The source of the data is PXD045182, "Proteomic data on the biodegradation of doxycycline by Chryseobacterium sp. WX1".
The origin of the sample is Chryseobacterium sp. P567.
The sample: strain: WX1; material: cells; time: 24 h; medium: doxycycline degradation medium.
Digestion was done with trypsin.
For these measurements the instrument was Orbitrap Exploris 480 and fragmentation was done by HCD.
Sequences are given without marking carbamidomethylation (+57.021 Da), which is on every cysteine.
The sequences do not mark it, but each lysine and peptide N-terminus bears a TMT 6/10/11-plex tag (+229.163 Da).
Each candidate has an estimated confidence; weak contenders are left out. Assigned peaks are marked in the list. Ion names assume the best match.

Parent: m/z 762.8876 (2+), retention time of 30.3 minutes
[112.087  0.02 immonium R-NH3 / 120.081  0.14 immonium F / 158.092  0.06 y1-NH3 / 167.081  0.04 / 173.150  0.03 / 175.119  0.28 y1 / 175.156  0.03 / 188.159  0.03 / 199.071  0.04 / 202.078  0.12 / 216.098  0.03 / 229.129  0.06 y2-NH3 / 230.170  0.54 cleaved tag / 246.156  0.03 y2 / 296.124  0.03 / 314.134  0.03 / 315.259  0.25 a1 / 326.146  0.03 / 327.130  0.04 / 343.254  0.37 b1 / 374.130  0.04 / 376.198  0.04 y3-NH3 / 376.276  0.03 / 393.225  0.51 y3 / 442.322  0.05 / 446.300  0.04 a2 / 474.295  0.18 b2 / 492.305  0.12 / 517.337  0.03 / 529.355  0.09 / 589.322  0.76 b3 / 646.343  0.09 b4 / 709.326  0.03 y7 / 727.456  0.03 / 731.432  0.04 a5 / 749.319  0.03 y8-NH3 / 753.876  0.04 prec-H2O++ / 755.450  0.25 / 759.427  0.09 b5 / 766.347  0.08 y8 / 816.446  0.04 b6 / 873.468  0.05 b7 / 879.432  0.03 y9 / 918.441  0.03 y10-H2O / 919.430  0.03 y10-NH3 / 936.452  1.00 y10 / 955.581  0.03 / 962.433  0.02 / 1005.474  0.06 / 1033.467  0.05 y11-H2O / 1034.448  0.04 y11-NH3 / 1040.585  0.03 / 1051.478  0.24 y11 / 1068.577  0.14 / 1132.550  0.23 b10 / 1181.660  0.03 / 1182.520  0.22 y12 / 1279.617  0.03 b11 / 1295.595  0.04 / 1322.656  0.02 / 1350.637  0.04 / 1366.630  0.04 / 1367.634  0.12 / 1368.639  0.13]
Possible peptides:
1) IMN[Deamidated]GIGGSGDFAR [near certain]
Modifications: deamidation on N3 | Elemental formula: C62[13C]4H106N17[15N]O21S | Error: +0.1 ppm | Backbone bonds with an ion: 10 of 12 | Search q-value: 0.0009